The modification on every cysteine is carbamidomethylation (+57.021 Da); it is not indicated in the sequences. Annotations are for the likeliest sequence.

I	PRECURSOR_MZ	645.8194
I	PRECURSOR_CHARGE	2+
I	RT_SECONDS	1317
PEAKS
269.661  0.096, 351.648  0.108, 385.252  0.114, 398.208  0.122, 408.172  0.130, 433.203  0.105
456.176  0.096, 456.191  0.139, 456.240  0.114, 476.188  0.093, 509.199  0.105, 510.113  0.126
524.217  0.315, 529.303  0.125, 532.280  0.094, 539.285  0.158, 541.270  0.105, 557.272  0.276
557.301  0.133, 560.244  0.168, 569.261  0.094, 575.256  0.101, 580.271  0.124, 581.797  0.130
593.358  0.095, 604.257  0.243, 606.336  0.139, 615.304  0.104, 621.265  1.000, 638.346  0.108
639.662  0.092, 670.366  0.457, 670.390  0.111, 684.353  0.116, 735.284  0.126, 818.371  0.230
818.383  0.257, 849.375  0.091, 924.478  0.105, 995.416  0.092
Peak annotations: y5 524.217, y6 621.265, y8 849.375, b6 557.301, b7 670.366, y6-CH4SO 557.272, b6-H2O 539.285, internal PPGM[+15.9949]G 456.191
Hits: {"LTGGLDLPPGM[+15.9949]GF": "good"}
Mods: oxidation on M11 | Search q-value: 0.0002 | Organism: Akkermansia muciniphila | Measured neutral mass: 1289.624 Da | Order taken from the database: L1-L5, P9-F13

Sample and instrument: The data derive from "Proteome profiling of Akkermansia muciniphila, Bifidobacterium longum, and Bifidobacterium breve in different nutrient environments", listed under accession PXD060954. The sample originates from Akkermansia muciniphila ATCC BAA-835. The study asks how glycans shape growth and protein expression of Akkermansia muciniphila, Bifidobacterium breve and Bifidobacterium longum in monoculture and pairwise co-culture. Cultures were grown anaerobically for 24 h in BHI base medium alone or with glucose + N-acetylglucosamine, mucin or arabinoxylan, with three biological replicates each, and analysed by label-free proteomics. Experimental condition: strain: ATCC BAA-835; treatment: monoculture; medium: BHI base medium; material: cell pellet; time: 24 h. The sample was digested using trypsin. Mass spectrometer used: timsTOF Pro.